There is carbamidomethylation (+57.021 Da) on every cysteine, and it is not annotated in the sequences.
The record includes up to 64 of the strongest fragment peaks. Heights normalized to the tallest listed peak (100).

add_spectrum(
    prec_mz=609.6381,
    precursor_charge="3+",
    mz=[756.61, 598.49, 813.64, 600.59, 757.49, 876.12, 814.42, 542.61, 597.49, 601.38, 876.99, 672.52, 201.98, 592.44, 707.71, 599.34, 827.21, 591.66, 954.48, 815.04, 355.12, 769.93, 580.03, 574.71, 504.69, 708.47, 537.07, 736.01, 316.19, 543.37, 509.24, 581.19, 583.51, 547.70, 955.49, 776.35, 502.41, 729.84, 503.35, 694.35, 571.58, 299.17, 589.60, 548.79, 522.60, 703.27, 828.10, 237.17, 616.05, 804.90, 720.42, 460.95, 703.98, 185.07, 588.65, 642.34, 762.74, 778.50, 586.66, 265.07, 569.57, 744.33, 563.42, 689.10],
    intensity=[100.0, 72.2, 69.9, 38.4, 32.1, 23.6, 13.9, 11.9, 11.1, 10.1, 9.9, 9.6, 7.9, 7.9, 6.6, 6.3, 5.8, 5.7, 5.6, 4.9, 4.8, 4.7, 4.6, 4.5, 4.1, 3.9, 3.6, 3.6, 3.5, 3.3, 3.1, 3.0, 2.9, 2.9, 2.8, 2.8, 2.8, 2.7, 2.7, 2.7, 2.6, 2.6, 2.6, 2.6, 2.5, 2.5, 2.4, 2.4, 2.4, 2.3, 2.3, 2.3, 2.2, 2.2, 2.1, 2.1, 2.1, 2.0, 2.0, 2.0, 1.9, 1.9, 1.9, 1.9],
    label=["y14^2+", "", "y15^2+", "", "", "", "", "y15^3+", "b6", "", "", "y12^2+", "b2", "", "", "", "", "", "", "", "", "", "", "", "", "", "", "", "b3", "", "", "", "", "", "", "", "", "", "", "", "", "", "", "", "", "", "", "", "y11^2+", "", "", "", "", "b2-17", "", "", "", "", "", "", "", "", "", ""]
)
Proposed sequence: SNNPAIADLSDQNRPSK
Confidence in the match: confident, 99%
Modifications: none | Elemental formula: C74H123N25O29 | Calculated monoisotopic mass: 1825.8919 Da | Precursor mass error: +0.3 ppm | Bonds covered: 4 of 16 | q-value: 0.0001 | Observed mass: 1825.892 Da | Residues the ladder does not order: S1-N2, P4-A5, A7-K17

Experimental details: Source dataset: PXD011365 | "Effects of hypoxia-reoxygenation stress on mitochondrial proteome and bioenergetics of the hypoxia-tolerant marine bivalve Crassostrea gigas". Taxon: Magallana gigas. Experimental condition: material: gill mitochondria; extract: phosphoprotein-enriched mitochondrial proteins. Protein cleavage by trypsin. Fragment m/z values are accurate only to about 0.5.